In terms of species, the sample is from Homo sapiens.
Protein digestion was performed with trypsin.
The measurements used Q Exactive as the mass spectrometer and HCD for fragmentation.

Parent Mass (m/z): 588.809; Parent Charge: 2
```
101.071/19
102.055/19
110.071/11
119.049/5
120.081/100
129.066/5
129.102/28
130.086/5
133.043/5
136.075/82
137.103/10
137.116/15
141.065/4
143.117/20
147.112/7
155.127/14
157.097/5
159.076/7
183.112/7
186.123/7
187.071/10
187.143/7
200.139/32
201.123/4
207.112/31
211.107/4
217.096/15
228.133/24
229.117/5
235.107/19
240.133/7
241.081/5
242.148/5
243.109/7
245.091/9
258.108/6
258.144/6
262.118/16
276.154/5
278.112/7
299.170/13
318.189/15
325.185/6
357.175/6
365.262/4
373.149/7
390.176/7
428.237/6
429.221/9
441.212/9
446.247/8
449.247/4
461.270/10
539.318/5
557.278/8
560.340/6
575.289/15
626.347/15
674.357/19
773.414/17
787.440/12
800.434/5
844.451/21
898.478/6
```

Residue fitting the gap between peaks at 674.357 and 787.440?
The spacing of 113.083 matches leucine or isoleucine (L/I), whose residue mass is 113.084.

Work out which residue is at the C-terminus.
Lysine, K.

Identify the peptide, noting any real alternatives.
1. FNQLVEQYK(+8.01)	99%

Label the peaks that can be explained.
immonium Q: 101.071
immonium E: 102.055
immonium F: 120.081
immonium Y: 136.075
y1-H2O: 137.116
y1: 155.127
b2-NH3: 245.091
b2: 262.118
y2: 318.189
VEQ internal: 357.175
b3-NH3: 373.149
b3: 390.176
y3-H2O: 428.237
y3-NH3: 429.221
y3: 446.247
y7-H2O++: 449.247
y4-H2O: 557.278
y4: 575.289
y5: 674.357
y6: 787.440
y7-NH3: 898.478

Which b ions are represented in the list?
b2 and b3.

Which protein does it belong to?
RNA-binding protein 28 (RBM28, Q9NW13), residues 730 to 738.

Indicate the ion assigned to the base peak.
The identity of the m/z 120.081 peak is immonium F: the immonium ion of phenylalanine.

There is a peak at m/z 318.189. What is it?
m/z 318.189 is assigned as y2, that is, the last 2 residues (YK), charge 1+.